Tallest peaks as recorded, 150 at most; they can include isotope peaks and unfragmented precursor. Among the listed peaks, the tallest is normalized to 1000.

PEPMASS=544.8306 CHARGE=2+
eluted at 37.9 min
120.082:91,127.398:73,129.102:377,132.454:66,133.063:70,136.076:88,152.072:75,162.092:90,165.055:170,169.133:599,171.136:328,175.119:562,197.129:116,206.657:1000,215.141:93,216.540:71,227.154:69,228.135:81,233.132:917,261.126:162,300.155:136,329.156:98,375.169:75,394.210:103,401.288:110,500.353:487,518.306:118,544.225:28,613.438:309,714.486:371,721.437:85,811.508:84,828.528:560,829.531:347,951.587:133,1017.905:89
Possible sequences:
1. M[+15.9949]LNTIVLIR - confident, 99%
PTMs: oxidation on M1
Mass error: +3.9 ppm
Intensity explained: 52%
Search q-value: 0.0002
Taxon: Pyrococcus furiosus
Residues the ladder does not order: M1-L2
Assignments: 233.132 [a2], 175.119 [y1], 828.528 [y7], 500.353 [y4], 714.486 [y6], 829.531 [y7 iso1], 613.438 [y5], 261.126 [b2], 197.129 [b2-CH4SO], 401.288 [y3], 215.141 [int TI], 811.508 [y7-NH3], 228.135 [int LN], 375.169 [b3]

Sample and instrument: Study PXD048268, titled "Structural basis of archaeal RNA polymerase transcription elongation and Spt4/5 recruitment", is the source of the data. Material from Pyrococcus furiosus was analysed. The sample: material: His-tag affinity eluate from cell lysate; genotype: His-tagged rpoD (RNA polymerase subunit D); treatment: pulldown bait: His-tagged RNA polymerase; time: 12 hours growth; medium: half-strength SME with yeast extract, peptone, pyruvate; setting: 95 °C, anaerobic. Protease for the digest: trypsin. The spectra were recorded on Q Exactive HF.